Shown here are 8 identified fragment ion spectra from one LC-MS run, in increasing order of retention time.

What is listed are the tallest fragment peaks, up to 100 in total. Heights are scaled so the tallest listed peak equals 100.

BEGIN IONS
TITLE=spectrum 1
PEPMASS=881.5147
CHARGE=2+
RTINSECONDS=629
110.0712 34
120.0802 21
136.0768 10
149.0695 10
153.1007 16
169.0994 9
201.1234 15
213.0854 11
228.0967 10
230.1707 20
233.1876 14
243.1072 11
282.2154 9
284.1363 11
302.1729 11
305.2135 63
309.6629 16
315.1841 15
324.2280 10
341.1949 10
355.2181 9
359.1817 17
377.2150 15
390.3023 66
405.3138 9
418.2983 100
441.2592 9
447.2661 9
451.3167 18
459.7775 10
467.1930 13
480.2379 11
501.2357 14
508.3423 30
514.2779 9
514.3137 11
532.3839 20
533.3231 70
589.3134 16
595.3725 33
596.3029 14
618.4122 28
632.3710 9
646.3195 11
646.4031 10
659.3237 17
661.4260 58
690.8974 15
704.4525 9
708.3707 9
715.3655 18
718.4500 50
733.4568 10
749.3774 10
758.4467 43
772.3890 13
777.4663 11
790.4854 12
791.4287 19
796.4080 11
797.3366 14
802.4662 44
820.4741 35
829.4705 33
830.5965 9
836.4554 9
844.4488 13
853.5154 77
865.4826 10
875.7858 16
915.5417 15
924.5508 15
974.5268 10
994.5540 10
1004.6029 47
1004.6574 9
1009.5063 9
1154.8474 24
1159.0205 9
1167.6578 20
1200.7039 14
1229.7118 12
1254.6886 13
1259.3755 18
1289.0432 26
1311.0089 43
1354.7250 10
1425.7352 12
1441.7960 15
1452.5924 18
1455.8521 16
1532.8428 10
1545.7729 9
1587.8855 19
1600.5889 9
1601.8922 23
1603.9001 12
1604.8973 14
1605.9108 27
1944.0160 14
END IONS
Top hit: (tmtpro)-LDLSSLAYSGK(tmtpro) (99%)
Molecular formula: C67[13C]14H134N14[15N]4O24 | Intensity explained: 36% | Order not fixed by the main ion series: none
Peak identities: {"Imm-Y": 136.0768, "intact tag": 305.2135, "a1": 390.3023, "b1": 418.2983, "y1": 451.3167, "y2": 508.3423, "b2": 533.3231, "y3": 595.3725, "a3": 618.4122, "b3": 646.4031, "y4": 758.4467, "b5-18": 802.4662, "b5": 820.4741, "y5": 829.4705, "b6-18": 915.5417, "y6-18": 924.5508, "b7": 1004.6029, "b8": 1167.6578, "y9": 1229.7118, "b9": 1254.6886}

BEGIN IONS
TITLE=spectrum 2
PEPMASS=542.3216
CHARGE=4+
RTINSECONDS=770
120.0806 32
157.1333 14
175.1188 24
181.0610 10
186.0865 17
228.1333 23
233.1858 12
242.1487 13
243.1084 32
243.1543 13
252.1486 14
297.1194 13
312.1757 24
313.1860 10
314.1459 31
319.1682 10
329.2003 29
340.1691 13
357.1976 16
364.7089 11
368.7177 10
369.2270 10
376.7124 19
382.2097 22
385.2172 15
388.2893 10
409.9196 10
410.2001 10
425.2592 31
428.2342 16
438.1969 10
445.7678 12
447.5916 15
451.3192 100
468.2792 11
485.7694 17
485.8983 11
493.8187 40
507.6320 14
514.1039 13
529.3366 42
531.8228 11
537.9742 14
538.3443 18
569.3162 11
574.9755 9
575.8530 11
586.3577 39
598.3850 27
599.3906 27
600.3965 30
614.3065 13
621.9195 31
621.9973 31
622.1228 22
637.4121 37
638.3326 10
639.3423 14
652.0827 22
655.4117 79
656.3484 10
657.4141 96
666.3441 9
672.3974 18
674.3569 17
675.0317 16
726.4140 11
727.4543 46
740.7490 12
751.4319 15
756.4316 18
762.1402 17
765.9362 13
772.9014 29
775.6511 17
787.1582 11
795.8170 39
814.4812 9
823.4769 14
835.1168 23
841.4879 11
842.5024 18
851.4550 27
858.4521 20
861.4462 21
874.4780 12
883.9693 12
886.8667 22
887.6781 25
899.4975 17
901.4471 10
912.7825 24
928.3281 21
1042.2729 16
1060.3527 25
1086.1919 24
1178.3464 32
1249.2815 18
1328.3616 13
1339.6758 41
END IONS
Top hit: (tmtpro)-RDLIALANTAGEVLLHR (90%)
Molecular formula: C89[13C]7H165N27[15N]2O27 | Intensity explained: 14% | Order not fixed by the main ion series: R1-L6, T9-A10, G11-E12
Peak identities: {"y1": 175.1188, "y2": 312.1757, "y3": 425.2592, "b6(2+)": 493.8187, "b7(2+)": 529.3366, "y4": 538.3443, "b8(2+)": 586.3577, "y5": 637.4121, "b10(2+)": 672.3974, "b12-18(2+)": 756.4316, "y7": 823.4769}

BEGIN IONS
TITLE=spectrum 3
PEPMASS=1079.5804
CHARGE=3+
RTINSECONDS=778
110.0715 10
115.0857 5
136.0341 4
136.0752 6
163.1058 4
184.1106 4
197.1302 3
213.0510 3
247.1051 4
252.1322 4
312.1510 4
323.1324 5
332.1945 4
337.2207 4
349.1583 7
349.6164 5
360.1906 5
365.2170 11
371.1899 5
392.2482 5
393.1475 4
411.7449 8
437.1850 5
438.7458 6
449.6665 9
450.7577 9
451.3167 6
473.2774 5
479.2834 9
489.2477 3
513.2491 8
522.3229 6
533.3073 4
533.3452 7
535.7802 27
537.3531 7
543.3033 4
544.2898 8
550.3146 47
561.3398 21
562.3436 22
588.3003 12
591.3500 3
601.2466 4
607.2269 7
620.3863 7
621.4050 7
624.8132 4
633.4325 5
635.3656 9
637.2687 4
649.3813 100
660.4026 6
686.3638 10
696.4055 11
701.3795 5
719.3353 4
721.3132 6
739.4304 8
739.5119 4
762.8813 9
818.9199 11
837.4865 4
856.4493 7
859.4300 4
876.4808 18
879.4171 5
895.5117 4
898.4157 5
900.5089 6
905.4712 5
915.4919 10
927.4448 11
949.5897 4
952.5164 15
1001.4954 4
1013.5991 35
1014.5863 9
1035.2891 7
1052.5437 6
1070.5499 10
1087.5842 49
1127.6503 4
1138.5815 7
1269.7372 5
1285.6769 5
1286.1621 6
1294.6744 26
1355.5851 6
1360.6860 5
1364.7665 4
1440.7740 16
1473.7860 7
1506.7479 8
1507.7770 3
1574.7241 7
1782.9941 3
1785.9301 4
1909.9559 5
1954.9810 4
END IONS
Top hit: (tmtpro)-SSAVPPGLPVYLDLC(cam)YIPNHSNSK(tmtpro) (90%)
Molecular formula: C134[13C]14H232N32[15N]4O42S | Intensity explained: 55% | Order not fixed by the main ion series: P5-G7, P9-D13, L14-I17, P18-N19, S21-S23
Peak identities: {"Imm-H": 110.0715, "Imm-Y": 136.0752, "VP internal": 197.1302, "PPG internal": 252.1322, "PNH internal": 349.1583, "PVY internal": 360.1906, "AVPP internal": 365.2170, "b1": 392.2482, "LC(cam)Y internal": 437.1850, "y5(2+)": 438.7458, "y1": 451.3167, "LPVY internal": 473.2774, "b2": 479.2834, "a3": 522.3229, "y7-17(2+)": 535.7802, "y7(2+)": 544.2898, "b3": 550.3146, "PPGLPV internal": 561.3398, "PVYLD internal": 588.3003, "y3-17": 635.3656, "PNHSNS internal": 637.2687, "b4": 649.3813, "y4": 739.4304, "y11(2+)": 818.9199, "y5": 876.4808, "b7": 900.5089, "b8": 1013.5991, "y7-17": 1070.5499, "y7": 1087.5842, "y20-18(2+)": 1285.6769, "y20-17(2+)": 1286.1621, "y20(2+)": 1294.6744, "y10-17": 1506.7479}

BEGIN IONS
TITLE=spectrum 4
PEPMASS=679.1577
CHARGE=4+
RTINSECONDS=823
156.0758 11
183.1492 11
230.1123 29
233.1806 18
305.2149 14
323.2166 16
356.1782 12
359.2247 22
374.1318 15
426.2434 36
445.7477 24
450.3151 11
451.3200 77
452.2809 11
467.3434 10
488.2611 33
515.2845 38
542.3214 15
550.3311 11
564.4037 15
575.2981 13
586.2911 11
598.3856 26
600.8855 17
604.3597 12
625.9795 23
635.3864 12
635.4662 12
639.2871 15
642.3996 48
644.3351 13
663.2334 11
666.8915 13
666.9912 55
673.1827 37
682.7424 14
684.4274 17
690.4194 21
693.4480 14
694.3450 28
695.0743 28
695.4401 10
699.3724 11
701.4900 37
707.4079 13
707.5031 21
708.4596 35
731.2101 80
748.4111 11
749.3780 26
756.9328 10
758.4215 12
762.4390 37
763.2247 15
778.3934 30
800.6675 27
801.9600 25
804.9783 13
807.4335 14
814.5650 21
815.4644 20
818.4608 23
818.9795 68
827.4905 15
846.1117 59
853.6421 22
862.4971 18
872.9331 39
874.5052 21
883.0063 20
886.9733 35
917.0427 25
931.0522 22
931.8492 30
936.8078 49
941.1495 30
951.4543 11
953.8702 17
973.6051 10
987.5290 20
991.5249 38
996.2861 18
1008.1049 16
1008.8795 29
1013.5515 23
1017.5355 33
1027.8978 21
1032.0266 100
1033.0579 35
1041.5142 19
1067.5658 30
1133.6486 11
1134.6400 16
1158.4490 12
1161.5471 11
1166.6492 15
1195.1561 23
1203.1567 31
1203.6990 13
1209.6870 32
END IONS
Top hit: (tmtpro)-GLILLIDHSQELQLQSGLK(tmtpro) (90%)
Molecular formula: C110[13C]14H211N27[15N]4O35 | Intensity explained: 15% | Order not fixed by the main ion series: G1-L4, I6-E11, L14-Q15, S16-G17
Peak identities: {"intact tag": 305.2149, "y1": 451.3200, "y2": 564.4037, "b4": 701.4900, "y4": 708.4596, "b11(2+)": 762.4390, "b5": 814.5650, "b12(2+)": 818.9795, "b13-17(2+)": 874.5052, "b13(2+)": 883.0063, "b14-17(2+)": 931.0522}

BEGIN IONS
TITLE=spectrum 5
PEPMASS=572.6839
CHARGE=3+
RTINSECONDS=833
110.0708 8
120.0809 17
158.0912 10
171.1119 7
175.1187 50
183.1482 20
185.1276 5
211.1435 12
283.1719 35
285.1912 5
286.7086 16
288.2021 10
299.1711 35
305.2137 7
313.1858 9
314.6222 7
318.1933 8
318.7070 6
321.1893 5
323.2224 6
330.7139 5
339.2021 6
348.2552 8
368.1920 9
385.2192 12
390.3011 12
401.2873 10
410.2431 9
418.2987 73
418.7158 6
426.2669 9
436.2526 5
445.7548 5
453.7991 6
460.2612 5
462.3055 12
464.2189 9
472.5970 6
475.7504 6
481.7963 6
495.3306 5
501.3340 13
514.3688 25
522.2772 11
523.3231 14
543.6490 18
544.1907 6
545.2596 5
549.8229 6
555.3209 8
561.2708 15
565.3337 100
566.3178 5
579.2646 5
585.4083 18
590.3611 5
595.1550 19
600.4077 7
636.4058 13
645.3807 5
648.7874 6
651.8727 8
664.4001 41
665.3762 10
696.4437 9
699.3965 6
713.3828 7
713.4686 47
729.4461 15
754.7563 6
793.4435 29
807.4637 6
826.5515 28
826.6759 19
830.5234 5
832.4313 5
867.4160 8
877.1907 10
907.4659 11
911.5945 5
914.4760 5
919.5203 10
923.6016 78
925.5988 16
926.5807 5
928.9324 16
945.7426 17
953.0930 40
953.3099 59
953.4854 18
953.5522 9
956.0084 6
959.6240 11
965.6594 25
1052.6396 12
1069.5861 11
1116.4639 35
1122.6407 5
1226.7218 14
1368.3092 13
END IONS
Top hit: (tmtpro)-LM(ox)VEPLQAILIR (99%)
Molecular formula: C72[13C]7H139N17[15N]2O20S | Intensity explained: 44% | Order not fixed by the main ion series: none
Peak identities: {"y1-17": 158.0912, "y1": 175.1187, "y2": 288.2021, "intact tag": 305.2137, "LQA internal": 313.1858, "PLQ internal": 339.2021, "a1": 390.3011, "y3": 401.2873, "b1": 418.2987, "y8(2+)": 462.3055, "b2-64": 501.3340, "y4": 514.3688, "PLQAI internal": 523.3231, "b2": 565.3337, "y5": 585.4083, "b3-64": 600.4077, "a3": 636.4058, "b3": 664.4001, "y6-17": 696.4437, "y6": 713.4686, "b4-64": 729.4461, "b4": 793.4435, "y7": 826.5515, "y8": 923.6016, "y9": 1052.6396}

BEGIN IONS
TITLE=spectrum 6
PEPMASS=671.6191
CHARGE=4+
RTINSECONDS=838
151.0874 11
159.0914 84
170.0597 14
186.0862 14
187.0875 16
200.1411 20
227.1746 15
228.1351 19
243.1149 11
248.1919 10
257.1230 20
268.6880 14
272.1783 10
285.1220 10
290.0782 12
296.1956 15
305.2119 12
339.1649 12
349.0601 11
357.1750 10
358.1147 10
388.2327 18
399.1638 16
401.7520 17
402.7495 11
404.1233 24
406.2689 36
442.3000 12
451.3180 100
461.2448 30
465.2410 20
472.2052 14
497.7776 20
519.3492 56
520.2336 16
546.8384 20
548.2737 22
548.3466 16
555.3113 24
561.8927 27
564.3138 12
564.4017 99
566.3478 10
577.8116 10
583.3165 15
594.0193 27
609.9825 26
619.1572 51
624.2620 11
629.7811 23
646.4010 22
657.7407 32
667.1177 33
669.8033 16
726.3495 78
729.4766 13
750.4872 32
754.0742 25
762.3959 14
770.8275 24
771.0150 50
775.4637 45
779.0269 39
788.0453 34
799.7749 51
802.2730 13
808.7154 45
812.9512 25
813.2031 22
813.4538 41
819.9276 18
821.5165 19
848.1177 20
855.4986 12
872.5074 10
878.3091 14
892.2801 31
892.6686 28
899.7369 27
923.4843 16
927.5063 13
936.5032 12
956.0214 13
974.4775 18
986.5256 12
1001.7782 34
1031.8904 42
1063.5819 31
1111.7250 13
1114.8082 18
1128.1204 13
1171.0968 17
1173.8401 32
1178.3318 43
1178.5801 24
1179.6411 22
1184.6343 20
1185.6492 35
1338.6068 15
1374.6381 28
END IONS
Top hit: (tmtpro)-TIQQC(cam)C(cam)ENILLNAAWLK(tmtpro) (99%)
Molecular formula: C106[13C]14H197N27[15N]4O33S2 | Intensity explained: 25% | Order not fixed by the main ion series: C5-N8, I9-A13
Peak identities: {"Imm-W": 159.0914, "NAA internal": 257.1230, "intact tag": 305.2119, "ENI-18 internal": 339.1649, "ENI internal": 357.1750, "y4-17(2+)": 402.7495, "C(cam)EN internal": 404.1233, "b1": 406.2689, "y1": 451.3180, "b2": 519.3492, "y2": 564.4017, "prec-18(4+)": 667.1177, "y3": 750.4872, "b4": 775.4637, "y4": 821.5165, "b8": 1338.6068}

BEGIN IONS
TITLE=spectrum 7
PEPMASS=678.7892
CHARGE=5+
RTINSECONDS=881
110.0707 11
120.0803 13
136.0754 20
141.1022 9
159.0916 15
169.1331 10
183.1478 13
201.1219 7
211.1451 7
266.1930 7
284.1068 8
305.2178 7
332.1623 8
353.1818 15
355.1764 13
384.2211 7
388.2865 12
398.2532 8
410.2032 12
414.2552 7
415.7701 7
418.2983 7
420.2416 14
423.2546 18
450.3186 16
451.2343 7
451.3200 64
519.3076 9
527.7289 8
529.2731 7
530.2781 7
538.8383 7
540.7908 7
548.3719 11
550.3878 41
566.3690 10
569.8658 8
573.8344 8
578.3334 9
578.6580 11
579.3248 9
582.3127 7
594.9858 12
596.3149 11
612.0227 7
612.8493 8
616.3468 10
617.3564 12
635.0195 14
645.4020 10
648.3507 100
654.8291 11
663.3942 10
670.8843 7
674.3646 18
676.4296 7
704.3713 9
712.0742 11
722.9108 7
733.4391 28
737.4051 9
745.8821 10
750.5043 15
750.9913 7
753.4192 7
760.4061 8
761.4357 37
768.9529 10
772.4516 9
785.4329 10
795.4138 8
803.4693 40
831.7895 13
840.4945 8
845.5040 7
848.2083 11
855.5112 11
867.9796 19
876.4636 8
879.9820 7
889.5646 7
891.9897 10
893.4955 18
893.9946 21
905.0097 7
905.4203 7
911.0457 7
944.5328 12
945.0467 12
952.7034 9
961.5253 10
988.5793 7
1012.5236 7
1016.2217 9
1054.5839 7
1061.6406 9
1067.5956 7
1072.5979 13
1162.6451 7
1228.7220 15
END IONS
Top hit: (tmtpro)-DVEIPLDSK(tmtpro)PVSSWPAYFSIVK(tmtpro) (99%)
Molecular formula: C141[13C]21H252N28[15N]6O43 | Intensity explained: 37% | Order not fixed by the main ion series: P5-K9, P10-S12, S13-W14, P15-F18, S19-I20
Peak identities: {"Imm-F": 120.0803, "Imm-Y": 136.0754, "Imm-W": 159.0916, "PAY internal": 332.1623, "WPA internal": 355.1764, "b1": 420.2416, "y1": 451.3200, "b2": 519.3076, "y2": 550.3878, "b3": 648.3507, "a4": 733.4391, "y4": 750.5043, "b4": 761.4357, "b9(2+)": 803.4693, "PLDSK(tmtpro) internal": 845.5040, "b12(2+)": 945.0467, "b14-18(2+)": 1072.5979, "y8": 1228.7220}

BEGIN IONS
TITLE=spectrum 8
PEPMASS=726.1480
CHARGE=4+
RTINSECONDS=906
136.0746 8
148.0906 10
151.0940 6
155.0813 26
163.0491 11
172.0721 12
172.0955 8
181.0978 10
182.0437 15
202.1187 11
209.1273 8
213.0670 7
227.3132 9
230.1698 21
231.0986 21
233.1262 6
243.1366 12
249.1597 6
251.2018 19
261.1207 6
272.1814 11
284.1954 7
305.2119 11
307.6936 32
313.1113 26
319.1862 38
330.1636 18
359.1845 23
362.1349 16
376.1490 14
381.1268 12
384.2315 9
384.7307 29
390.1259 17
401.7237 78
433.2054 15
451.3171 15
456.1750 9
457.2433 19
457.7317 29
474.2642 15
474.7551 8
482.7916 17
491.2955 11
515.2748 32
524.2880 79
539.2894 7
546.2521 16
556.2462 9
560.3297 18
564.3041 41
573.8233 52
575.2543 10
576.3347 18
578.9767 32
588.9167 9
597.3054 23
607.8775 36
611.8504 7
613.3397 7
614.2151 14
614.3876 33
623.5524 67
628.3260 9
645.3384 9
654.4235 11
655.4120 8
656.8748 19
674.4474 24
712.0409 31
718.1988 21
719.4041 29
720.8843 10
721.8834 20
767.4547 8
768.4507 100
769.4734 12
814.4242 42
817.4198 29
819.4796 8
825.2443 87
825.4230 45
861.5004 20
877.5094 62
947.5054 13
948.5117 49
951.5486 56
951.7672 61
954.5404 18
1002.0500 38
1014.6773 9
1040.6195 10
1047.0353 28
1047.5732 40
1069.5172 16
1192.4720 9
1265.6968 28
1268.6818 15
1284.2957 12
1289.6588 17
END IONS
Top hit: (tmtpro)-WLDTQVVLAMPYDTPVPGYK(tmtpro) (90%)
Molecular formula: C124[13C]14H211N25[15N]4O36S | Intensity explained: 18% | Order not fixed by the main ion series: L2-D3, T4-Q5, V7-M10, P11-T14, P15-V16, P17-G18
Peak identities: {"Imm-Y": 136.0746, "intact tag": 305.2119, "y2(2+)": 307.6936, "y4(2+)": 384.7307, "y1": 451.3171, "y6(2+)": 482.7916, "b1": 491.2955, "y2": 614.3876, "b3": 719.4041, "y10(2+)": 720.8843, "prec-17(4+)": 721.8834, "y4": 768.4507, "b5": 948.5117, "b6": 1047.5732}

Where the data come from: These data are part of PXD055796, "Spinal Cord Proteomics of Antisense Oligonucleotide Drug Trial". organism=Homo sapiens. The sample: run type: fraction series; material: spinal cord tissue; extract: high-pH reversed-phase peptide fraction; fraction: 24. Protein digestion was performed with trypsin. Instrument and fragmentation method: Orbitrap Astral, HCD.